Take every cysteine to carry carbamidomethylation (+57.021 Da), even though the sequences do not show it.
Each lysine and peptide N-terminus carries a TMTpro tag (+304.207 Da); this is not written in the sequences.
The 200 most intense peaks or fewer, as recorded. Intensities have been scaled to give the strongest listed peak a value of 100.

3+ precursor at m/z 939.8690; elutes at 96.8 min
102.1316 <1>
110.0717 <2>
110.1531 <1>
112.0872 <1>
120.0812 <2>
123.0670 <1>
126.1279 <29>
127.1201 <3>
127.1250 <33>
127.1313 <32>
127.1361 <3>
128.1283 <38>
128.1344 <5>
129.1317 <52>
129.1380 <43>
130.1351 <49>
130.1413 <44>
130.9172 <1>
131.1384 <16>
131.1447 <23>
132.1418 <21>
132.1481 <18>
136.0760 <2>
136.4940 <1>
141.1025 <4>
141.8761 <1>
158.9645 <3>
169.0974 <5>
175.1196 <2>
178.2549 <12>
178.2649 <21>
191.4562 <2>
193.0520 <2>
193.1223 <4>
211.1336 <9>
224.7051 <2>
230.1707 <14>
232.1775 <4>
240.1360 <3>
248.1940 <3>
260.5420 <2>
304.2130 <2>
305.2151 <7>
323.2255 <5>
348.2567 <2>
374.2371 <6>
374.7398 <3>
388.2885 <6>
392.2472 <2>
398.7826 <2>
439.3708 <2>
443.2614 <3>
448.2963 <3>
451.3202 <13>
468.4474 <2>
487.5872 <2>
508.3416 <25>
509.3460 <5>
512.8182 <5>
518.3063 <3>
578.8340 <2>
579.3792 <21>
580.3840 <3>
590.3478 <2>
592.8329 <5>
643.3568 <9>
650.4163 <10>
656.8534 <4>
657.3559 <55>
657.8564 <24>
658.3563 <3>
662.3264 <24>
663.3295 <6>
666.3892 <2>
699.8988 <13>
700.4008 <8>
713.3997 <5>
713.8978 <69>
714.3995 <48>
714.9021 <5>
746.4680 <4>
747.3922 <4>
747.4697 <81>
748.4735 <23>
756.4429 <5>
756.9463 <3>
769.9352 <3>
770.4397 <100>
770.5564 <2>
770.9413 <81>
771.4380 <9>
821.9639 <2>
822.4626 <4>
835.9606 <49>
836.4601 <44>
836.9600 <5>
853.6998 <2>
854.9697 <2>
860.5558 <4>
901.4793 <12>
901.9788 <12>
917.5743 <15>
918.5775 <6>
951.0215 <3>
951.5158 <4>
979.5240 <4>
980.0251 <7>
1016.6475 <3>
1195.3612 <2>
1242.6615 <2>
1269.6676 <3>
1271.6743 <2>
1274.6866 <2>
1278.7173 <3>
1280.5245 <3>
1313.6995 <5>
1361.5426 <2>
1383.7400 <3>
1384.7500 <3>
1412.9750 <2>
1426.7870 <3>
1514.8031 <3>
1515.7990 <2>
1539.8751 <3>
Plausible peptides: {"SKAECEILMMVGLPAAGK": "99%"}
Mods: only the fixed ones; Monoisotopic mass: 2816.5784 Da; Error: +2.4 ppm; Bond coverage: 16 of 17; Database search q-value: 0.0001; Protein: Heterogeneous nuclear ribonucleoprotein U-like protein 1 (Hnrnpul1, Q8VDM6); Position in protein: 418-435
Assignments: 126.13 reporter | 127.12 reporter | 127.13 reporter | 127.13 reporter | 127.14 reporter | 128.13 reporter | 128.13 reporter | 129.13 reporter | 129.14 reporter | 130.14 reporter | 130.14 reporter | 131.14 reporter | 131.14 reporter | 132.14 reporter | 132.15 reporter | 141.10 int PA-CO | 169.10 int PA | 240.14 int PAA | 305.22 cleaved tag | 374.24 y5++ | 374.74 y5++ isotope | 392.25 b1 | 448.30 b3++ | 451.32 y1 | 508.34 y2 | 509.35 y2 isotope | 512.82 b4++ | 579.38 y3 | 580.38 y3 isotope | 592.83 b5++ | 650.42 y4 | 657.36 b6++ | 657.86 b6++ isotope | 658.36 b6++ 2nd isotope | 713.90 b7++ | 714.40 b7++ isotope | 714.90 b7++ 2nd isotope | 747.47 y5 | 748.47 y5 isotope | 770.44 b8++ | 770.94 b8++ isotope | 771.44 b8++ 2nd isotope | 835.96 b9++ | 836.46 b9++ isotope | 836.96 b9++ 2nd isotope | 860.56 y6 | 901.48 b10++ | 901.98 b10++ isotope | 917.57 y7 | 918.58 y7 isotope | 951.02 b11++ | 951.52 b11++ isotope | 979.52 b12++ | 980.03 b12++ isotope | 1016.65 y8 | 1278.72 y10 | 1313.70 b6 | 1426.79 b7 | 1539.88 b8

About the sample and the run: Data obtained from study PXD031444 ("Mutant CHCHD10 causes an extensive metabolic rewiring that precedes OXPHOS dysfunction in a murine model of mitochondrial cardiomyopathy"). Species of origin: Mus musculus. Sample details: material: heart. Cleaved with trypsin. The measurements used Orbitrap Fusion Lumos as the mass spectrometer and HCD for fragmentation.